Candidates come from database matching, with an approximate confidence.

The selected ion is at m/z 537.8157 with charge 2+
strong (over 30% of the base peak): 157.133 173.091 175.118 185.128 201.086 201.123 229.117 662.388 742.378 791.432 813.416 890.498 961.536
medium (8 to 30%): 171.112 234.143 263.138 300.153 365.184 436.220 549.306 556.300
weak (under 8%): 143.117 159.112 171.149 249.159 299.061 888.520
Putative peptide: LAVELLAMSK (confidence 99%)
PTMs: none
Elemental formula: C48H87N11O14S
Theoretical neutral mass: 1073.6155 Da
Precursor error: +1.3 ppm
Bonds covered: 8 of 9
Assigned peaks:
AV-28 internal 143.117
a(2) 157.133
AV internal 171.112
b(2) 185.128
VE-28 internal 201.123
VE internal 229.117
y(2) 234.143
AVE internal 300.153
y(3) 365.184
y(4) 436.220
y(5) 549.306
y(6) 662.388
y(7) 791.432
y(8) 890.498
y(9) 961.536

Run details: Sample conditions: organism: Homo sapiens; material: dental calculus (ancient). The digesting enzyme was trypsin. MS instrument: Q Exactive HF.